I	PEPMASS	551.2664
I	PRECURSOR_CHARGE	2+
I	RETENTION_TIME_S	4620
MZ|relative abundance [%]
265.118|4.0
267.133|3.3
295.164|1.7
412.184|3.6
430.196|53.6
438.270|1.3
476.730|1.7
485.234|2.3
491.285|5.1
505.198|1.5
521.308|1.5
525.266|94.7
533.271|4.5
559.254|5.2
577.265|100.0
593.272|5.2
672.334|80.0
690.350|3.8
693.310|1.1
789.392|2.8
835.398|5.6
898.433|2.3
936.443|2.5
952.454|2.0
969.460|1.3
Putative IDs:
  GQPEIFYTF: 99%
Mods: none
Elemental formula: C54H72N10O15
Precursor error: +0.3 ppm
Bond coverage: 5 of 8
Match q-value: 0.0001
Species: Homo sapiens
Neutral mass: 1100.518 Da
Fragment ions: y2 +TF 267.133, y3 +Y 430.196, y4 +F 577.265, y5 +I 690.350, b4 412.184, b5 +I 525.266, b6 +F 672.334, b7 +Y 835.398, b8 +T 936.443, y4-H2O 559.254, y7-H2O 898.433, YT internal 265.118

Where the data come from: Sampled organism(s): Homo sapiens. Sample conditions: extract: HLA ligand immunoaffinity purification; method: Orbitrap Fusion Lumos DDA. A protease was not used on the sample before the peptides were measured. Method used for fragmentation: CID.